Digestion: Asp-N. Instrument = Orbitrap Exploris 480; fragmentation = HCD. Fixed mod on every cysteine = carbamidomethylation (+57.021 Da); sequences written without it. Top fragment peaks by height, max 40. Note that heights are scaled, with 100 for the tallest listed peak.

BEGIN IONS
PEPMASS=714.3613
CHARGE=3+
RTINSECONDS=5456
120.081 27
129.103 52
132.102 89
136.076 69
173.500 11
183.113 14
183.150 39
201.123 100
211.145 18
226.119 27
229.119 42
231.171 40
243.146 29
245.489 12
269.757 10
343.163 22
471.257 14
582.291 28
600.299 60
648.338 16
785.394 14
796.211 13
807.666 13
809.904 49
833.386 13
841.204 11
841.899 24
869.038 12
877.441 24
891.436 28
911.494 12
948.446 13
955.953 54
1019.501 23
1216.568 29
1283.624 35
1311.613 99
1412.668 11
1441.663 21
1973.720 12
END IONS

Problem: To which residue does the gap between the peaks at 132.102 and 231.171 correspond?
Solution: For a gap of 99.069, the match is valine (V), with residue mass 99.068.

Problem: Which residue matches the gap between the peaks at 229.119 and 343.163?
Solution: A residue mass of 114.043, that of asparagine (N), matches the observed gap of 114.044.

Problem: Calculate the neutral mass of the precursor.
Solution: 2140.062 Da, the result of (m/z minus 1.00728) times 3.

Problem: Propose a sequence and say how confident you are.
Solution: DINKEPLNNFRYNYEVL
P(correct): 99%
Alternative assignments: n/a

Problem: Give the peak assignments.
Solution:
- 120.081: imm. F
- 132.102: y1
- 136.076: imm. Y
- 183.150: int PL-CO
- 201.123: a2
- 211.145: int PL
- 229.119: b2
- 231.171: y2
- 243.146: int NK
- 343.163: b3
- 471.257: b4
- 582.291: b5-H2O
- 600.299: b5
- 809.904: b13^2+
- 891.436: b14^2+
- 955.953: b15^2+

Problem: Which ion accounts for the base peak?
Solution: The identity of the m/z 201.123 peak is a2: the first 2 residues (DI), charge 1+, minus CO.

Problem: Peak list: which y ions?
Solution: y1 and y2.